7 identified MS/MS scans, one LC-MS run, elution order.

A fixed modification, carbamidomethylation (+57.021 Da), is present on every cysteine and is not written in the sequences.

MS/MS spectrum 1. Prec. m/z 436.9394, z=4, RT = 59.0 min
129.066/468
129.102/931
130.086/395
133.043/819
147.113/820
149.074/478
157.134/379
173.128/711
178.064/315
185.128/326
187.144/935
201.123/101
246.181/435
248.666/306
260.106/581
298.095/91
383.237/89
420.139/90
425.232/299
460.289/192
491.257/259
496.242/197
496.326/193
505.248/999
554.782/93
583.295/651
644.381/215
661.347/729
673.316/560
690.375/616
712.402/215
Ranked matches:
1) MQCCGVCHTDLHVK (99%)
Cleavages seen: 11 of 13
Protein's organism: Pseudomonas putida
Precursor neutral mass: 1743.728 Da
Annotated peaks: 129.102: y1-18, 130.086: y1-17, 133.043: C(cam) immonium, 147.113: y1, 246.181: y2, 248.666: y4^2+, 260.106: b2, 383.237: y3, 420.139: b3, 425.232: y7^2+, 496.242: y8-18^2+, 496.326: y4, 505.248: y8^2+, 554.782: y9^2+, 583.295: y10^2+, 712.402: y6

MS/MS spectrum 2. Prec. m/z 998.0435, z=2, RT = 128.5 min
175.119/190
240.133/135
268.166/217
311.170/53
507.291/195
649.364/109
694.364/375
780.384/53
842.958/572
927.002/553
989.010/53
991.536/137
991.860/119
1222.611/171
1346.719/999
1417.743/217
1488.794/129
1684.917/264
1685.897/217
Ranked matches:
1) AAPAPVAAPVEQAKPGFFAR (90%)
Cleavages seen: 8 of 19
Protein's organism: Pseudomonas putida
Precursor neutral mass: 1994.072 Da
Annotated peaks: 175.119: y1, 240.133: b3, 268.166: int APV, 311.170: b4, 507.291: b6, 649.364: b8, 694.364: y6, 842.958: y16^2+, 927.002: y18^2+, 1346.719: y12, 1417.743: y13, 1488.794: y14, 1684.917: y16

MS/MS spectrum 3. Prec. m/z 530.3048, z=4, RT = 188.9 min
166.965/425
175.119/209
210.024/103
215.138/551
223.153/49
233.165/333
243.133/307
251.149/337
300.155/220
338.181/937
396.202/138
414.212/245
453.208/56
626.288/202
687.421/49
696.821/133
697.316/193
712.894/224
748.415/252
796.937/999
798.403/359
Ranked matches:
1) LEGIIPALESSHALAEAIKR (90%)
Cleavages seen: 7 of 19
Protein's organism: Pseudomonas putida
Precursor neutral mass: 2117.190 Da
Annotated peaks: 175.119: y1, 215.138: a2, 243.133: b2, 300.155: b3, 687.421: y6, 712.894: y13^2+, 748.415: y14^2+, 796.937: y15^2+

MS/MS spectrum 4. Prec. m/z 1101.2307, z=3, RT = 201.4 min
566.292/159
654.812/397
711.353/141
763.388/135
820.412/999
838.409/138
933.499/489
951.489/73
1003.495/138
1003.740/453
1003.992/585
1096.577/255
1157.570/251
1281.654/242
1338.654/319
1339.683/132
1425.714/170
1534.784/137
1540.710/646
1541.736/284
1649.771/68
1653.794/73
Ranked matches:
1) ATEQSHALIEGNGLLLIDSGGQYLGGTTDITR at M+1 (90%)
Cleavages seen: 14 of 31
Precursor neutral mass: 3300.670 Da (M+1 peak)
Annotated peaks: 654.812: b13^2+, 711.353: b14^2+, 763.388: y7, 820.412: y8, 838.409: b8, 933.499: y9, 951.489: b9, 1096.577: y10, 1281.654: y12, 1338.654: y13, 1339.683: b27-18^2+, 1425.714: y14, 1534.784: b15, 1540.710: y15, 1653.794: y16

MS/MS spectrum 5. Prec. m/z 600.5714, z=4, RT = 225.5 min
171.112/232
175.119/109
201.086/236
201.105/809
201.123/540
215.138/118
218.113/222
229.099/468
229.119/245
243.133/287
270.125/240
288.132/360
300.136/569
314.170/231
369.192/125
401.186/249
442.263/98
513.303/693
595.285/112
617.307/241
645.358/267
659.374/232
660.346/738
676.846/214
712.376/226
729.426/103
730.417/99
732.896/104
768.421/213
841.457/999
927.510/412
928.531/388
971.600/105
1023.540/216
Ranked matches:
1) LGFPMATPELRDEVLAKLEAAQ (90%)
Cleavages seen: 7 of 21
Protein's organism: Pseudomonas putida
Precursor neutral mass: 2398.256 Da
Annotated peaks: 171.112: b2, 201.086: y2-17, 218.113: y2, 300.136: int PMA, 314.170: int LEA, 401.186: int PMAT, 442.263: int AKLE, 617.307: b6, 659.374: y6, 730.417: y7, 841.457: y15^2+, 927.510: y17^2+

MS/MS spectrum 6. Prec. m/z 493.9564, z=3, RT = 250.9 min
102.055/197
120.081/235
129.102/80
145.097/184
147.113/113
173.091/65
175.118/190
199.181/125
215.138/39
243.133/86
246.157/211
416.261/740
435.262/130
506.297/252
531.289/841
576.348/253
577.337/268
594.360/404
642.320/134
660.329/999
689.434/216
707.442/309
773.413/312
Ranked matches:
1) QPLIAALLEDGLAR (99%)
Cleavages seen: 7 of 13
Protein's organism: Pseudomonas putida
Precursor neutral mass: 1478.847 Da
Annotated peaks: 102.055: E immonium, 175.118: y1, 215.138: int LE-28, 243.133: int LE, 246.157: y2, 416.261: y4, 435.262: b4-17, 506.297: b5-17, 531.289: y5, 576.348: b6-18, 577.337: b6-17, 594.360: b6, 642.320: y6-18, 660.329: y6, 689.434: b7-18, 707.442: b7, 773.413: y7

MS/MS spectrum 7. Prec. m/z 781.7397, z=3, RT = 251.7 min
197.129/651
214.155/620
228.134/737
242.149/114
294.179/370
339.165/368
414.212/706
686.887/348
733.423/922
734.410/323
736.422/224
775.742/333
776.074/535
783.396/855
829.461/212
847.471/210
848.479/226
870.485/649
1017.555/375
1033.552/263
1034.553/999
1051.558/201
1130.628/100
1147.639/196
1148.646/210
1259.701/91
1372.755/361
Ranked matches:
1) QLNSNEWVLELFHGPTLAFK (99%)
Cleavages seen: 10 of 19
Protein's organism: Pseudomonas putida
Precursor neutral mass: 2342.197 Da
Annotated peaks: 214.155: a2, 228.134: int LN, 242.149: b2, 294.179: y2, 339.165: b3-17, 686.887: y12^2+, 733.423: y7, 736.422: y13^2+, 775.742: p-18^3+, 776.074: p-17^3+, 829.461: y14^2+, 870.485: y8, 1017.555: y9, 1051.558: y18^2+, 1130.628: y10, 1259.701: y11, 1372.755: y12

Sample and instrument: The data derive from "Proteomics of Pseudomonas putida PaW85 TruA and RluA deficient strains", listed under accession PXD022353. The sample was sourced from Pseudomonas putida KT2440. Sample details: strain: PaW85 (KT2440 isogenic); material: whole cells; genotype: truA deletion; medium: M9 glucose + casamino acids; time: mid-log phase. Proteolytic enzyme: trypsin. Data were collected on LTQ Orbitrap XL.